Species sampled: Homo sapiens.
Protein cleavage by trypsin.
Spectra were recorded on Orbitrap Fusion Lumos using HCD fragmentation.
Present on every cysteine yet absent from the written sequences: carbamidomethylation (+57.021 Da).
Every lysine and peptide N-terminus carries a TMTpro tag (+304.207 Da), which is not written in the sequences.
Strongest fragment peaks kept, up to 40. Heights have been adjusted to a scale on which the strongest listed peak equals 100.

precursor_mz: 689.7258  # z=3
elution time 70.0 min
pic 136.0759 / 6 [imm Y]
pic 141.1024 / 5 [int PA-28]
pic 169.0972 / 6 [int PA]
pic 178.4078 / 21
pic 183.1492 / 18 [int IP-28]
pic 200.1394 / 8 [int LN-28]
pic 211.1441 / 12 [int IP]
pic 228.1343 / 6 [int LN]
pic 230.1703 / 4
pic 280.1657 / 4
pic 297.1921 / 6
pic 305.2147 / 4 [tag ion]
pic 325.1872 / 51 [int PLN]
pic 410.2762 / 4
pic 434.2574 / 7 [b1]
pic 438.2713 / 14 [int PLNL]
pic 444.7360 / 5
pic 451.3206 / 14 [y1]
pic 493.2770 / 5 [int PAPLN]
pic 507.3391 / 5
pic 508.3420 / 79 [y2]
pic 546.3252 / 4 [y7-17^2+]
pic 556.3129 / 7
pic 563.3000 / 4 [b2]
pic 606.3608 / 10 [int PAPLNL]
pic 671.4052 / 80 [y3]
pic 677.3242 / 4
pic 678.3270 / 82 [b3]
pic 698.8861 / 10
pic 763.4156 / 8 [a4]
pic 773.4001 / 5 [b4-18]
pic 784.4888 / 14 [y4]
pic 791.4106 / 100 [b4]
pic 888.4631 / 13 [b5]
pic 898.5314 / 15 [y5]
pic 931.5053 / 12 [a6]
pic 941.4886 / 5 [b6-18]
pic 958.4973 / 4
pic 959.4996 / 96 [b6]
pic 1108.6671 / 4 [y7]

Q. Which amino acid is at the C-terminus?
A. The residue is lysine (K).

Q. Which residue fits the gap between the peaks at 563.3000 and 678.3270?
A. The spacing of 115.0270 matches aspartate (D), whose residue mass is 115.0269.

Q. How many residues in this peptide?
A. Residues: 13.

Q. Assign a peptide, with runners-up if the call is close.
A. EEDIPAPLNLYGK, probability 99%